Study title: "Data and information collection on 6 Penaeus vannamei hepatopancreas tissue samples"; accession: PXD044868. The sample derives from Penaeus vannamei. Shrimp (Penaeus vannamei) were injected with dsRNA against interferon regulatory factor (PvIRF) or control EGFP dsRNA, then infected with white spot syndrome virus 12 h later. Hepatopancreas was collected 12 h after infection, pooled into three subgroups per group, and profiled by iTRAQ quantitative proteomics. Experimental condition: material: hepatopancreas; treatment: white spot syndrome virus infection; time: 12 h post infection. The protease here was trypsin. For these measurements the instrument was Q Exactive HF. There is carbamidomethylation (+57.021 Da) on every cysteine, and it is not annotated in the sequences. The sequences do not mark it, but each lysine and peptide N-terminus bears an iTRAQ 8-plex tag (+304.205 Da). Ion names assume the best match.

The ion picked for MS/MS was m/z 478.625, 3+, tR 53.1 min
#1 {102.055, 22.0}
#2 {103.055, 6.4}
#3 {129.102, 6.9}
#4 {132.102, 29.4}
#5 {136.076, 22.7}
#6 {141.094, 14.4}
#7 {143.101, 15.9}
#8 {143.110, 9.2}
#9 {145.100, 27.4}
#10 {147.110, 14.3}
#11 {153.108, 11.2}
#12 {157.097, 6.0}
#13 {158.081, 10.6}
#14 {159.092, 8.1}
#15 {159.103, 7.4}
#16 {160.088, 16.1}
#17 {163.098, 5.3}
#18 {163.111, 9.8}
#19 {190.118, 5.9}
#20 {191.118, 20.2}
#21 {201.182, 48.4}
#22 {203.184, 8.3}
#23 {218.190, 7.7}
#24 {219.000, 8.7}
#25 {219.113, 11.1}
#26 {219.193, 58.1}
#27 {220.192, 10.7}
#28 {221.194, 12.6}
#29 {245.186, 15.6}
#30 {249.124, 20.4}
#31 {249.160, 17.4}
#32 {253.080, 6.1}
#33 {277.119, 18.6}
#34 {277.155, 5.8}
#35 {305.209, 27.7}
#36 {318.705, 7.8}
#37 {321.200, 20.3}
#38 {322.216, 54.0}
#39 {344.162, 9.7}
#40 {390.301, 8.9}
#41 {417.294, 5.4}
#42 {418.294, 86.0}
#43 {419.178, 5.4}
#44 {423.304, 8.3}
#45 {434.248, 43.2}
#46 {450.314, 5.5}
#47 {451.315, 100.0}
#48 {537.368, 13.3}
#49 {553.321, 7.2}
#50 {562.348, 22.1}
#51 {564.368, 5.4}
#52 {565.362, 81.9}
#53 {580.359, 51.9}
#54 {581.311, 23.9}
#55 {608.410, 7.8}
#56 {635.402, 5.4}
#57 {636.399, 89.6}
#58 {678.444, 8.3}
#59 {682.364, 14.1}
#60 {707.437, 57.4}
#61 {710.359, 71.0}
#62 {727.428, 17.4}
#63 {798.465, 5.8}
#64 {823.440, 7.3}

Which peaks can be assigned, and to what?
mz,ion
451.315,y1
580.359,y2
727.428,y3
798.465,y4
418.294,b1
565.362,b2
636.399,b3
707.437,b4
562.348,y2-H2O
390.301,a1
537.368,a2
608.410,a3
102.055,immonium E
305.209,tag ion

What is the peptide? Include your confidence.
LFAAFEK
Assignment confidence: 0.99

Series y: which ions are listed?
y1, y2, y3 and y4.